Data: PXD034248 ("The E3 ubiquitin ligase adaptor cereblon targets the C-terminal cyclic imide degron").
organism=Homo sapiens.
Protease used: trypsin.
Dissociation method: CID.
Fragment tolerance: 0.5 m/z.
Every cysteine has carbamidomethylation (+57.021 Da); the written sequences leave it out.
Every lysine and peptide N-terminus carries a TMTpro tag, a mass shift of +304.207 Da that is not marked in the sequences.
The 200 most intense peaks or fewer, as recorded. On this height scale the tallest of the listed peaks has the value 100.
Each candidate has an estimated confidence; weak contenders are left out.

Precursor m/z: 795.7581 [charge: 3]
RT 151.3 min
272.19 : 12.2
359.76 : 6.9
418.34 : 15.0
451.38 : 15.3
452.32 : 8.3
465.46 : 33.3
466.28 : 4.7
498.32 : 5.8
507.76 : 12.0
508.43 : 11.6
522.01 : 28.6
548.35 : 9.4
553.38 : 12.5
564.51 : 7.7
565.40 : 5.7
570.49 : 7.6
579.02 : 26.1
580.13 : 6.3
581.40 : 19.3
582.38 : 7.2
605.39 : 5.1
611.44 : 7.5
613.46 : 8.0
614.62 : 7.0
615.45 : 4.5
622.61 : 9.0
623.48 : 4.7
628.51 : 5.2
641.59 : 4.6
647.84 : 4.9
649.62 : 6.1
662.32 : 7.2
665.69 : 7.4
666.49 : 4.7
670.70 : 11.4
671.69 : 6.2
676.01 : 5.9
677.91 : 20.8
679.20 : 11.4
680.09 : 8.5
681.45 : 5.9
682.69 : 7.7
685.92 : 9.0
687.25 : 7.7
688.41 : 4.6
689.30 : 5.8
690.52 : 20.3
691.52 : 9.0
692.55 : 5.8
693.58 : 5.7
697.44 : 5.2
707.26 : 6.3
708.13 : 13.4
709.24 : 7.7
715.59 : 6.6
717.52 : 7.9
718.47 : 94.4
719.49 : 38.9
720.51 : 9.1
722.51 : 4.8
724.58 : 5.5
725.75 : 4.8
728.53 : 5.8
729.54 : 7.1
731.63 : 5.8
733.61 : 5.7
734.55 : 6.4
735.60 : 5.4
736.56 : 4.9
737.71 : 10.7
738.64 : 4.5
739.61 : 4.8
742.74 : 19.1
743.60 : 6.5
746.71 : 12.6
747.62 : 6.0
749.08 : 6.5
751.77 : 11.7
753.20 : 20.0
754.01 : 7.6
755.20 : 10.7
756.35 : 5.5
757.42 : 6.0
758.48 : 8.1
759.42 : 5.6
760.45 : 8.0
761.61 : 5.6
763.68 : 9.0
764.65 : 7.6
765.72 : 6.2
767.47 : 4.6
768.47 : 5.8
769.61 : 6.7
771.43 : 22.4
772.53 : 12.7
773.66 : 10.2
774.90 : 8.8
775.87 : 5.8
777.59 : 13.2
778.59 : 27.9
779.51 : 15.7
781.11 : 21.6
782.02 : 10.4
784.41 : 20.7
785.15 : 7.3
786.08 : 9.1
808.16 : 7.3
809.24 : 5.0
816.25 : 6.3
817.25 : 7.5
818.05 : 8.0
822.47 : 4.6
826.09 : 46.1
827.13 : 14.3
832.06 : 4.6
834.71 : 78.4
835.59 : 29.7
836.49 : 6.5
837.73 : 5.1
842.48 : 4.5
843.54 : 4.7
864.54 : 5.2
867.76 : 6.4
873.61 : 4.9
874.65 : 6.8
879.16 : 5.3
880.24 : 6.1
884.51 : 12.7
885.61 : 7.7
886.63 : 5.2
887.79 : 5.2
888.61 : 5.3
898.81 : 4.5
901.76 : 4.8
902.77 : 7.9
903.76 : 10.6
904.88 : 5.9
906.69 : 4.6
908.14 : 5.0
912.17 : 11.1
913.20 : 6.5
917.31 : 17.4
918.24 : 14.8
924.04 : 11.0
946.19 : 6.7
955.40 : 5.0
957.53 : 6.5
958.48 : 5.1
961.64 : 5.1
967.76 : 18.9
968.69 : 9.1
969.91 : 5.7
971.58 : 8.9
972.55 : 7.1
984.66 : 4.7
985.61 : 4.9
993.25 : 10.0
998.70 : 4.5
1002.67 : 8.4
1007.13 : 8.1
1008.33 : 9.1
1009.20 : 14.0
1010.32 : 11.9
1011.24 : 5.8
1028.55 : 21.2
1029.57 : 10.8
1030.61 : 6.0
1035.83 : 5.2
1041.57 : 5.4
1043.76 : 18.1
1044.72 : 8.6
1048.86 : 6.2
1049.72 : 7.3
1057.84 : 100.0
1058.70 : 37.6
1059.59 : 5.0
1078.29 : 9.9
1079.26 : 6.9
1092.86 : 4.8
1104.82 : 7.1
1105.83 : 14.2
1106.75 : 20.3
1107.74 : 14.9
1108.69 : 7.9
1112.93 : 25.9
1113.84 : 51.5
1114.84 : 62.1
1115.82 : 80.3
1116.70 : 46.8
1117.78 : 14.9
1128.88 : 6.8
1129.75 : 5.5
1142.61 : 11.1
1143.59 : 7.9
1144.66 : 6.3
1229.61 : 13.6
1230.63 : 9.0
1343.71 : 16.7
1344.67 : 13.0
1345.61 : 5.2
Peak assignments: none made
Sequence: unknown